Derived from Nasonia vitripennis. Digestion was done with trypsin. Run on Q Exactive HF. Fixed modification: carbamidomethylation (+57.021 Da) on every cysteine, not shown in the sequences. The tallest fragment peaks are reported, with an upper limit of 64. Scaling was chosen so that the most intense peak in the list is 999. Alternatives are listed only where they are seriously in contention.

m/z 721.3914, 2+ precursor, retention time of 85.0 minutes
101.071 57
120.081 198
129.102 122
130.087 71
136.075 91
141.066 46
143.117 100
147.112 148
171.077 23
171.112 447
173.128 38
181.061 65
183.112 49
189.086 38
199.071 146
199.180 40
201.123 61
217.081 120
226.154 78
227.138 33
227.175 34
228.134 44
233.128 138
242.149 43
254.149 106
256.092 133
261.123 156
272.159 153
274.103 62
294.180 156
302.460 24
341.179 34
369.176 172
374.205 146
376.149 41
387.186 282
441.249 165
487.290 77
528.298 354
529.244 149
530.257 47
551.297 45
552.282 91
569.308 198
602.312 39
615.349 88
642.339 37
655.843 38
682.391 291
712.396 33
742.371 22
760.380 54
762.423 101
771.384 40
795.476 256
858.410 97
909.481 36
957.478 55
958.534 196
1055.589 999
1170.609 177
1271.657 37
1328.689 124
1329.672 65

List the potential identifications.
1) LGTDPYLLQFFK (confidence 99%)

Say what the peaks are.
immonium Q 101.071, immonium F 120.081, y1-H2O+ 129.102, y1-NH3+ 130.087, immonium Y 136.075, a2+ 143.117, y1+ 147.112, b2+ 171.112, internal TD-CO 189.086, internal TD-H2O 199.071, internal LL-CO 199.180, internal TD 217.081, internal LL 227.175, internal PY-CO 233.128, internal LQ 242.149, b3-H2O+ 254.149, internal GTD-H2O 256.092, internal PY 261.123, b3+ 272.159, internal GTD 274.103, y2+ 294.180, b4-H2O+ 369.176, internal PYL 374.205, internal DPY 376.149, b4+ 387.186, y3+ 441.249, internal PYLL 487.290, y8++ 528.298, y4-H2O+ 551.297, y4-NH3+ 552.282, y4+ 569.308, internal PYLLQ 615.349, y11-H2O++ 655.843, y5+ 682.391, b7-H2O+ 742.371, b7+ 760.380, y6+ 795.476, y7+ 958.534, y8+ 1055.589, y9+ 1170.609, y10+ 1271.657, y11+ 1328.689
Probably co-isolated: VSIDTQDVFTVVSEIPCPR [z=3] - y5+ 642.339, y6+ 771.384, y7+ 858.410, y8+ 957.478